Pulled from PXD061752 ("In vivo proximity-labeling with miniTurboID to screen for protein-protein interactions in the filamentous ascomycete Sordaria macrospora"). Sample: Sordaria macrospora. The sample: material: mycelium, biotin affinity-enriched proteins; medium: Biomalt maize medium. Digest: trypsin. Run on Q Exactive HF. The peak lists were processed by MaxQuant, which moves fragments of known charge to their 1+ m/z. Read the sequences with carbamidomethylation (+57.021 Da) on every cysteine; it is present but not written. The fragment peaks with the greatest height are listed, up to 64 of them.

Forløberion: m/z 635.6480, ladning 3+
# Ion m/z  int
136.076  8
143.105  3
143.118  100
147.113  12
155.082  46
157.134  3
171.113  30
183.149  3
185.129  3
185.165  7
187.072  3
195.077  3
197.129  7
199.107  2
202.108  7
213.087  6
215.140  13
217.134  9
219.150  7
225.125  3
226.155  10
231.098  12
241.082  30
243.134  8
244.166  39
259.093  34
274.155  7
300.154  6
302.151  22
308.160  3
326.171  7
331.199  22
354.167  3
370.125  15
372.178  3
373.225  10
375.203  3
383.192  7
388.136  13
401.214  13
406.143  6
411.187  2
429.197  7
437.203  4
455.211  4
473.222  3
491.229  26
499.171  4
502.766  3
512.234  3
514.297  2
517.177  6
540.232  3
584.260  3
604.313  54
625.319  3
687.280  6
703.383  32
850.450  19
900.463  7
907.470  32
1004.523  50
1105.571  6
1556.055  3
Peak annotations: 147.113 = y(1) +K | 244.166 = y(2) +P | 331.199 = y(3) +S | 491.229 = y(4) +C | 604.313 = y(5) +L | 703.383 = y(6) +V | 850.450 = y(7) +F | 907.470 = y(8) +G | 1004.523 = y(9) +P | 502.766 = y(9)(2+) | 1105.571 = y(10) +T | 171.113 = b(2) +GI | 300.154 = b(3) +E | 429.197 = b(4) +E | 687.280 = b(6) +EE | 226.155 = y(2)-H2O | 473.222 = y(4)-H2O | 411.187 = b(4)-H2O | 540.232 = b(5)-H2O | 143.118 = a(2) | 155.082 = int. PG | 197.129 = int. IT-H2O | 199.107 = int. TP | 215.140 = int. IT | 225.125 = int. IE-H2O | 231.098 = int. EE-CO | 241.082 = int. EE-H2O | 243.134 = int. IE | 259.093 = int. EE | 302.151 = int. PGF | 354.167 = int. IEE-H2O | 370.125 = int. EEE-H2O | 372.178 = int. IEE | 388.136 = int. EEE | 517.177 = int. EEEE
Best hit: GIEEEEITPGFVLCSPK (0.99)
PTMs: only the fixed ones
Formula: C84H133N19O29S
Error: -0.8 ppm
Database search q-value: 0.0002
Precursor neutral mass: 1903.922 Da